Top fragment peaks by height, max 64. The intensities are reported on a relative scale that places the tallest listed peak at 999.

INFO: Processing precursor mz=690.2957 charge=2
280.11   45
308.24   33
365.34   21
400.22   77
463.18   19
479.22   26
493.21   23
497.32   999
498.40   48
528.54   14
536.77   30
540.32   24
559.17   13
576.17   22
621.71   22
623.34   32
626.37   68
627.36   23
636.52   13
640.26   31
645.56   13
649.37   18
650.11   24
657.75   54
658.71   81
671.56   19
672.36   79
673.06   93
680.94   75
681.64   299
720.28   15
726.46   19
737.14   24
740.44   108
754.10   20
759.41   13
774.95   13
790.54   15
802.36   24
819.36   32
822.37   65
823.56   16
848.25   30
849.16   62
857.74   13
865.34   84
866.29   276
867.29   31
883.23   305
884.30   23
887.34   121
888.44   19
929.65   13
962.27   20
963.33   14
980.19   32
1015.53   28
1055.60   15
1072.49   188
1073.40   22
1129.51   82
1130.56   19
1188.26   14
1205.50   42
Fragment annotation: 400.22: y4 | 497.32: y5 | 626.37: y6 | 740.44: y7 | 887.34: y8 | 1015.53: y9 | 1072.49: y10 | 536.77: y10^2 | 308.24: b2 | 493.21: b4 | 640.26: b5 | 883.23: b7 | 1205.50: b11 | 479.22: y5-H2O | 623.34: b5-NH3 | 865.34: b7-H2O | 866.29: b7-NH3 | 280.11: a2 | 681.64: parent-H2O^2 | 498.40: y5 M+1 | 627.36: y6 M+1 | 867.29: b7-NH3 M+1 | 884.30: b7 M+1 | 888.44: y8 M+1 | 1073.40: y10 M+1
What it could be: {"C(+57.02)FGQM(+15.99)NEPPGAR": "99%"}
PTMs: carbamidomethylation on C1 and oxidation on M5
Calculated monoisotopic mass: 1378.5758 Da
Error: +0.8 ppm
Intensity explained: 72%
Protein: ATP synthase subunit beta (atpD_2, A0A1F2PFQ4)
Protein positions: 209-220
Organism: Acetobacterium wieringae
Precursor neutral mass: 1378.577 Da
Cleavage: one end was not made by the enzyme

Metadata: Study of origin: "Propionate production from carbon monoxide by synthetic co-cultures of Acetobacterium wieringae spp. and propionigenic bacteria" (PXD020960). Organisms in this study: Acetobacterium wieringae and Anaerotignum neopropionicum DSM 3847. The sample: strain: Acetobacterium wieringae strain JM + Anaerotignum neopropionicum DSM 3847; material: cell pellet; treatment: carbon monoxide with 20 mM acetate; medium: basal medium with 1 mM formate, 0.1 g/L yeast extract, 20 mM acetate, CO/N2/CO2 (50:30:20) headspace; time: day 15; extract: SDS lysate, in-gel trypsin digest; fraction: gel slice 1. Digested with trypsin. Mass spectrometer LTQ Orbitrap, fragmentation CID. Fragments were measured at unit resolution, so match them within 0.5 m/z.